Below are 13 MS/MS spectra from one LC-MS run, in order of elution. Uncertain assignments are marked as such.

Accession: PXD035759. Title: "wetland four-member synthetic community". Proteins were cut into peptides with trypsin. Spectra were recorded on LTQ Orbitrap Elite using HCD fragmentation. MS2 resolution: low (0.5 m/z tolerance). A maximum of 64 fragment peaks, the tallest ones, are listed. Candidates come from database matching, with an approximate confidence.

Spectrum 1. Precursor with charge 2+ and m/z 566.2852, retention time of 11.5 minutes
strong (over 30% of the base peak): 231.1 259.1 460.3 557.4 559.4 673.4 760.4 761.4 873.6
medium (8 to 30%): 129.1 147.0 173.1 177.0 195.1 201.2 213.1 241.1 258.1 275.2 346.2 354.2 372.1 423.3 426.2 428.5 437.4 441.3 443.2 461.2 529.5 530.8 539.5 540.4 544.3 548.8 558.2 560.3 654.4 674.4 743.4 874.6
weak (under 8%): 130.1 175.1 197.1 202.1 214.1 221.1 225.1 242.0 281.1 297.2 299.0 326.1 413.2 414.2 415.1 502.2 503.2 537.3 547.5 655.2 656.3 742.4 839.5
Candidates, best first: {"EEIAEKEQR": "probable, 95%"}
Precursor error: -0.8 ppm
Cleavages seen: 4 of 8
Species: Ruminiclostridium cellulolyticum
Labelled peaks: y6 at 760.4 | y7 at 873.6 | b2 at 259.1 | a2 at 231.1 | y6 isotope at 761.4 | prec-H2O++ at 557.4 | b2-H2O at 241.1 | y6-NH3 at 743.4 | b3-H2O at 354.2 | y7 isotope at 874.6 | y7++ at 437.4 | b4 at 443.2 | b3 at 372.1 | y1 at 175.1 | y6-H2O at 742.4

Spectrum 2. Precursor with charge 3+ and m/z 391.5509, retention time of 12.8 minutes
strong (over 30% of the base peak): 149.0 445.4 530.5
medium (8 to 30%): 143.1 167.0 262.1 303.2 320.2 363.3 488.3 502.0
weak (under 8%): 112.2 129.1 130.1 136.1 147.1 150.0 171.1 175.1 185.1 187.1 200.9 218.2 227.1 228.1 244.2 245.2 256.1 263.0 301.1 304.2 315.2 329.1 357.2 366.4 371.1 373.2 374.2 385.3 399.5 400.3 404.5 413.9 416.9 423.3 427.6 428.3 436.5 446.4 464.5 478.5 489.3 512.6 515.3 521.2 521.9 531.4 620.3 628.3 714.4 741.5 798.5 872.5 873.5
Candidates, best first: {"LGLGTSRPESR": "secure, 99%"}
Precursor error: -0.1 ppm
Cleavages seen: 8 of 10
Species: Ruminiclostridium cellulolyticum
Labelled peaks: y10++ at 530.5 | y8++ at 445.4 | y9++ at 502.0 | y2 at 262.1 | a2 at 143.1 | y4 at 488.3 | b2 at 171.1 | y7++ at 416.9 | y1 at 175.1 | y3-NH3 at 374.2 | y3-H2O at 373.2 | y2-H2O at 244.2 | y4 isotope at 489.3 | y6++ at 366.4

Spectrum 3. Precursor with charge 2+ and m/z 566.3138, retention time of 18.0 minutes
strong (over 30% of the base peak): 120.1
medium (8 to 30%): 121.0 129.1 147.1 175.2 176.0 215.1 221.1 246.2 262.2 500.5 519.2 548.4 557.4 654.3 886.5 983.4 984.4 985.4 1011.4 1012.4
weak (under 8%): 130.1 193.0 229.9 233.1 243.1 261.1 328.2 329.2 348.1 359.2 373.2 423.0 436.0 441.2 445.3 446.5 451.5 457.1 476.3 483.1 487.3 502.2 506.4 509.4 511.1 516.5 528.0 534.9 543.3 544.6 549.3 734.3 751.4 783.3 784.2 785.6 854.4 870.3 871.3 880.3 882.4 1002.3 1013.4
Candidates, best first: {"IFSKFKM(+15.99)SK": "uncertain, 50%", "something else": "uncertain, 50%"}
Labelled peaks: imm. F at 120.1 | y4-H2O++ at 246.2 | y1 at 147.1 | prec-H2O++ at 557.4 | y1-H2O at 129.1 | b6-NH3 at 734.3 | b3 at 348.1 | b4 at 476.3 | b6 at 751.4 | b2 at 261.1 | a2 at 233.1 | b2-H2O at 243.1 | y7-NH3 at 854.4 | b7-H2O at 880.3

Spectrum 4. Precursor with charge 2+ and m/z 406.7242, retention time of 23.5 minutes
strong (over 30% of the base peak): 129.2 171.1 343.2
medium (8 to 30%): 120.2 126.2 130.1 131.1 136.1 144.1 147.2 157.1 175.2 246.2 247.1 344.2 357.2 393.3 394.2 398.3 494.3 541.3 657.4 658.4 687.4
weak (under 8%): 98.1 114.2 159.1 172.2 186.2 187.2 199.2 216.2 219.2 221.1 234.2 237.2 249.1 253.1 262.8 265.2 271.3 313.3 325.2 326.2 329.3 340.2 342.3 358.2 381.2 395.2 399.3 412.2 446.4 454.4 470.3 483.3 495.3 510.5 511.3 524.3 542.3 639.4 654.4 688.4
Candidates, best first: no confident match

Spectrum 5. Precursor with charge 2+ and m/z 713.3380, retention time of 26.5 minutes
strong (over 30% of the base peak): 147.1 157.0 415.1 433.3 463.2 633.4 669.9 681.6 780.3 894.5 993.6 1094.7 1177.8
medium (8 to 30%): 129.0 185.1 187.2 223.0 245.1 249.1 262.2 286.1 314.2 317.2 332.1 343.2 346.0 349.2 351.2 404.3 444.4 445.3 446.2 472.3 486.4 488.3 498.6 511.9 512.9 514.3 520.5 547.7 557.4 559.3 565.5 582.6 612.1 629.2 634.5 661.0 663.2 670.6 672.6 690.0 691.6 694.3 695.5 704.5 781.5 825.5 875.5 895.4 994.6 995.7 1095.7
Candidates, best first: no peptide assigned

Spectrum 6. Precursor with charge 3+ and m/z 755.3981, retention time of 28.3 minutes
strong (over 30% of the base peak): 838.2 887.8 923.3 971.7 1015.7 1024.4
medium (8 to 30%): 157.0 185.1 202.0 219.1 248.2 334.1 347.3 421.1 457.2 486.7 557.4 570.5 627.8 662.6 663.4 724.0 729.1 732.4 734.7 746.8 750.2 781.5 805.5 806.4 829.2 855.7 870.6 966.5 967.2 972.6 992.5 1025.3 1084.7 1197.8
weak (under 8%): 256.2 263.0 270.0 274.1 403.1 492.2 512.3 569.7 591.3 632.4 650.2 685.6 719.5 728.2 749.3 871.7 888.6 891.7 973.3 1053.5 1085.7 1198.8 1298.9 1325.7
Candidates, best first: none found

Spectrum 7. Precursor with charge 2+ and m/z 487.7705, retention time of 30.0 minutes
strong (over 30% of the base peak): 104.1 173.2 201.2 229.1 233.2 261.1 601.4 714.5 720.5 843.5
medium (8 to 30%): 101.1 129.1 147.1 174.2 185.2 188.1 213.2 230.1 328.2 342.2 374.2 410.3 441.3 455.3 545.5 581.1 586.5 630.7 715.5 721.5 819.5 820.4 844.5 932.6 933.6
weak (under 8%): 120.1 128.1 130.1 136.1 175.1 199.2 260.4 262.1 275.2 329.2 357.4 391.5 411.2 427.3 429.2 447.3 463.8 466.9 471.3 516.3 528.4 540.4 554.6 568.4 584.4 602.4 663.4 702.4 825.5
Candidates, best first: {"MELLNNIK": "probable, 90%"}
Precursor error: -0.2 ppm
Cleavages seen: 4 of 7
Species: Ruminiclostridium cellulolyticum
Labelled peaks: y6 at 714.5 | a2 at 233.2 | b2 at 261.1 | y5 at 601.4 | y7 at 843.5 | y6 isotope at 715.5 | b3 or y3 at 374.2 | y1-H2O at 129.1 | y7 isotope at 844.5 | y1 at 147.1 | y5 isotope at 602.4 | y4-NH3 at 471.3 | y7-H2O at 825.5

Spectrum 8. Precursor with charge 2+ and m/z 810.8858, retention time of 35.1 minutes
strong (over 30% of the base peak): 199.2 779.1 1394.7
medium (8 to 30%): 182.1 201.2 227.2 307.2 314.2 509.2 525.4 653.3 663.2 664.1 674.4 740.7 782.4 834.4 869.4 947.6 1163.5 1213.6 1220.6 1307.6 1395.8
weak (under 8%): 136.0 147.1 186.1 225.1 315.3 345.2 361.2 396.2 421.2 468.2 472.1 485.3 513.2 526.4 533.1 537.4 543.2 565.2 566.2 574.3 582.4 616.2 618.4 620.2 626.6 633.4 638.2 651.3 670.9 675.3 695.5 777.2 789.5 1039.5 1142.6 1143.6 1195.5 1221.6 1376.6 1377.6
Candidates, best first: unassigned

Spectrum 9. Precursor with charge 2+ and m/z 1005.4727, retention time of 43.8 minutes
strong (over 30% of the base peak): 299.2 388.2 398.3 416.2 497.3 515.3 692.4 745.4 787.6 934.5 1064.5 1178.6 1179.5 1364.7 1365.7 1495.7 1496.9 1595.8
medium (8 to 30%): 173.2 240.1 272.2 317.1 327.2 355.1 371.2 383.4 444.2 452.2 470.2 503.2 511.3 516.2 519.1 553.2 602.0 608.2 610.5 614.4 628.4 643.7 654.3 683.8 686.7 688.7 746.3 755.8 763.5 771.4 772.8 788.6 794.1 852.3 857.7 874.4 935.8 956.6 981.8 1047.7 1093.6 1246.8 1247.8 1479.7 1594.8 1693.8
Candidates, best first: unidentified

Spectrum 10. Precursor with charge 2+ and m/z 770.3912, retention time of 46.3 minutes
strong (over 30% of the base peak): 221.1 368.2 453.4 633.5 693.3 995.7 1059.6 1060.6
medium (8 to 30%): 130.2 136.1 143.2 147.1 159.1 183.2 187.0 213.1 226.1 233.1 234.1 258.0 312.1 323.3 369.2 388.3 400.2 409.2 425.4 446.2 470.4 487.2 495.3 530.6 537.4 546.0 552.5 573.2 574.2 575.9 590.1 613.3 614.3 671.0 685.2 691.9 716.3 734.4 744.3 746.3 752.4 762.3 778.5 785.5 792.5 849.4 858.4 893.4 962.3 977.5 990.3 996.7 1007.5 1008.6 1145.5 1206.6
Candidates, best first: {"YGFIPIDTPM(+15.99)IEK": "secure, 98%"}
Precursor error: -0.8 ppm
Cleavages seen: 7 of 12
Species: Ruminiclostridium cellulolyticum
Labelled peaks: y9 at 1059.6 | b3 at 368.2 | y9 isotope at 1060.6 | b2 at 221.1 | y5 at 633.5 | a4 at 453.4 | y9++ at 530.6 | b3 isotope at 369.2 | y6 at 734.4 | y7 at 849.4 | y1 at 147.1 | a7 at 778.5 | y7++ at 425.4

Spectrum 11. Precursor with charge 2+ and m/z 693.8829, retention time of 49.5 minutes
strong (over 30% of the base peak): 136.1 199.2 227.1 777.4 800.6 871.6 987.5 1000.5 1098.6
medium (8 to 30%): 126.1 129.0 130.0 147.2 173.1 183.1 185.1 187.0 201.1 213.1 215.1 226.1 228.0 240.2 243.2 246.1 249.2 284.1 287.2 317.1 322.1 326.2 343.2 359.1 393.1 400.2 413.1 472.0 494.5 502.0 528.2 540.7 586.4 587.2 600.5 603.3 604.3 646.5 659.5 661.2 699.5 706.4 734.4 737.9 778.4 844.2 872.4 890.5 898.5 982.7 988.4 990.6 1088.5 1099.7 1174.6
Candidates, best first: {"GSLEEATINLLAR": "secure, 99%"}
Precursor error: -0.1 ppm
Cleavages seen: 6 of 12
Species: Nitratidesulfovibrio vulgaris
Labelled peaks: y7 at 800.6 | y9 at 1000.5 | y8 at 871.6 | y3 or a4 at 359.1 | y6 at 699.5 | y5 at 586.4 | b3-H2O at 240.2 | y8 isotope at 872.4 | b9-NH3 at 898.5 | y2 at 246.1

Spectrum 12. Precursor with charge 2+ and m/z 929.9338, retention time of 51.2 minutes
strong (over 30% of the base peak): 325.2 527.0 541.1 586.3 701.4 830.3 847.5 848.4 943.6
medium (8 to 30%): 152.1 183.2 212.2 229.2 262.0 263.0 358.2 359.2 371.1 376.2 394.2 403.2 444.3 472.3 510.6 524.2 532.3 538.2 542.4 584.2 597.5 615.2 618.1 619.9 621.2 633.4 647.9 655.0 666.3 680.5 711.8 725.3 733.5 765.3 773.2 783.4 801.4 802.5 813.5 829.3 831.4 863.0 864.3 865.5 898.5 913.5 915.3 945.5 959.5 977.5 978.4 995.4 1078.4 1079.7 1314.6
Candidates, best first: no reliable match

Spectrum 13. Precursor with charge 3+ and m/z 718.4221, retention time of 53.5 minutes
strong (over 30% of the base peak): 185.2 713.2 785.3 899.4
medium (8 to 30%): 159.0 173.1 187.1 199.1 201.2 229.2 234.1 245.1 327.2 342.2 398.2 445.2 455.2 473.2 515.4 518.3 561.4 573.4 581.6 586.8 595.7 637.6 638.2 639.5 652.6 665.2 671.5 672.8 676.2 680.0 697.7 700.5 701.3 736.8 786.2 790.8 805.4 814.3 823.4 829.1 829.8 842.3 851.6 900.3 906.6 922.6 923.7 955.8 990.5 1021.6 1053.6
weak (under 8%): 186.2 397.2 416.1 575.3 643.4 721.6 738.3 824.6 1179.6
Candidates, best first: {"QGGVRHTLHVLRQGVGGLLR": "outside chance, 30%", "something else": "favoured, 70%"}
Labelled peaks: b19++ at 990.5 | y9 at 955.8 | y3++ at 201.2 | y16++ at 906.6 | b4 at 342.2 | y7 at 671.5 | y5 at 515.4 | y11-H2O++ at 575.3